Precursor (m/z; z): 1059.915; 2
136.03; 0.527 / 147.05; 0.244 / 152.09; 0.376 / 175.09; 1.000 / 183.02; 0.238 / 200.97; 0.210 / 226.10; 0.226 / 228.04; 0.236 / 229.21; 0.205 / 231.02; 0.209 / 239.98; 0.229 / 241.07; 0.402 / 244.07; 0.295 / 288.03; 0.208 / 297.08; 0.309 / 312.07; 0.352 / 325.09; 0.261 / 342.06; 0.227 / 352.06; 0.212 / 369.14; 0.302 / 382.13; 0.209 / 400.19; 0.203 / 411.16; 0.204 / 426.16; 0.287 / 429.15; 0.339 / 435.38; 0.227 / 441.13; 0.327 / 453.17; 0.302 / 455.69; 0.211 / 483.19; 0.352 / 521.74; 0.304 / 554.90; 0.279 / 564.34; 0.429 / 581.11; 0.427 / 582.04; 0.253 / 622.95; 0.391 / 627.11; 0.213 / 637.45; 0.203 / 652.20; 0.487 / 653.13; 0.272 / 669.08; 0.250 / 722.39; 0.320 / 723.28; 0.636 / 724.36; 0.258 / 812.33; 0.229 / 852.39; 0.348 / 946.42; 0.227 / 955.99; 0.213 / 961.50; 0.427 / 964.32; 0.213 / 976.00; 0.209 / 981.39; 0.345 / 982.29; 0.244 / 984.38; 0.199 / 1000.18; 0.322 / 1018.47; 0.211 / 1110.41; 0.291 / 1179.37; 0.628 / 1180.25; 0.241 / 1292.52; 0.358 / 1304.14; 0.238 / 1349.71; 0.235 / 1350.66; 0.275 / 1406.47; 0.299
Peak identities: 175.09 y1 | 723.28 y6 | 1179.37 y10-H3PO4 | 136.03 imm(Y) | 652.20 y5 | 581.11 y4 | 241.07 b2-H2O | 1292.52 y11-H3PO4 | 483.19 b6-H2O | 312.07 b3-H2O | 852.39 y7 | 981.39 y8 | 453.17 y3 | 369.14 b4-H2O | 1406.47 y13-H3PO4 | 1110.41 y9 | 426.16 b5-H2O | 653.13 y5 13C | 982.29 y8 13C | 1180.25 y10-H3PO4 13C | 1349.71 y12-H3PO4 | 946.42 y20-H3PO4++ | 964.32 y8-NH3 | 231.02 a2
Candidate: EEAGGGGGGGIS(+79.97)EEEAAQYDR
Confidence in the match: 0.99
Mods: phosphorylation on S12 | Monoisotopic mass: 2117.8175 Da | Explained intensity: 46% | Bond coverage: 8 of 20 | Organism: Mus musculus | Neutral mass: 2117.815 Da

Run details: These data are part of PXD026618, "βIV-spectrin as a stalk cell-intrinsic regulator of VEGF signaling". The specimen is from Mus musculus. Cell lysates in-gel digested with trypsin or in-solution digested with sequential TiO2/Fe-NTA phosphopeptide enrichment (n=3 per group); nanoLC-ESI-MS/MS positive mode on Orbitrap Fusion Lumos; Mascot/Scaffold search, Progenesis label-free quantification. The sample: material: endothelial cells; extract: phosphopeptide enrichment, TiO2. The instrument used was Orbitrap Fusion Lumos. Fragments were measured at unit resolution, so match them within 0.5 m/z.